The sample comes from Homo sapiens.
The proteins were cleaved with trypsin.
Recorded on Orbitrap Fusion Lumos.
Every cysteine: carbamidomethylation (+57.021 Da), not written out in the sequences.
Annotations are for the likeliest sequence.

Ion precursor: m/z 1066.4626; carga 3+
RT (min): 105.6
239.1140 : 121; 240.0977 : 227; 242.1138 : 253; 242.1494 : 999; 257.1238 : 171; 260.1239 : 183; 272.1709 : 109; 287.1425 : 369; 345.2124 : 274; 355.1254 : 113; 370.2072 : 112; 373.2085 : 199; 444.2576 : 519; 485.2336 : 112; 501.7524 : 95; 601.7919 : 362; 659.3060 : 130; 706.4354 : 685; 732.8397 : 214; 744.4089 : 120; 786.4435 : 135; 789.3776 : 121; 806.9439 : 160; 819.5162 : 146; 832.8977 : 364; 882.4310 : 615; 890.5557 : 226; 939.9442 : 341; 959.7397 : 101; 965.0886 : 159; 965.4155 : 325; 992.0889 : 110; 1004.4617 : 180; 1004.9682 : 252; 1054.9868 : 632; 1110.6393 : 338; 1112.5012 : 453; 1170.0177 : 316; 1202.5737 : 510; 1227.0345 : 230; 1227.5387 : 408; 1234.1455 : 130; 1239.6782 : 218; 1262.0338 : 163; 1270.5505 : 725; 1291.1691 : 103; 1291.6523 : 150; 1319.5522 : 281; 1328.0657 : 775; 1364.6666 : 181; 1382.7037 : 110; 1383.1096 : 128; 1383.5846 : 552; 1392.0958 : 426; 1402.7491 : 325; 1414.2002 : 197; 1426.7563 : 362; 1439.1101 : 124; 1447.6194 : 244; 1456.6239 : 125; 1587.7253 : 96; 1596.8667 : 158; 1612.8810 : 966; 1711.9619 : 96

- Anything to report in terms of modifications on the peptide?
  Yes. Present: acetylation on the N-terminus.

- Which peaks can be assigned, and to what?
  272.1709 = y2, 744.4089 = y6, 501.7524 = y8++, 1202.5737 = y10, 601.7919 = y10++, 659.3060 = y11++, 732.8397 = y12++, 789.3776 = y13++, 832.8977 = y14++, 882.4310 = y15++, 939.9442 = y16++, 1004.4617 = y17++, 1054.9868 = y18++, 1112.5012 = y19++, 1170.0177 = y20++, 1227.0345 = y21++, 1270.5505 = y22++, 1328.0657 = y23++, 1392.0958 = y24++, 287.1425 = b2, 1262.0338 = y22-NH3++, 1319.5522 = y23-NH3++, 1383.5846 = y24-NH3++, 242.1494 = int. LQ, 257.1238 = int. QQ, 370.2072 = int. LQQ, 485.2336 = int. LQQD, 1004.9682 = y17++ 13C, 1227.5387 = y21++ 13C

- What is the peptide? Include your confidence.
  (ac)-MLQQDSNDDTEDVSLFDAEEETTNRPR
Certainty: 99%
Looks chimeric with: TTGIVM(ox)DSGDGVTHTVPIYEGYALPHAILR [z=3] - 260.1239 = b3, 373.2085 = b4, 706.4354 = y6, 819.5162 = y7, 890.5557 = y8, 1110.6393 = y10, 1239.6782 = y11, 1402.7491 = y12, 1587.7253 = b16, 1612.8810 = y14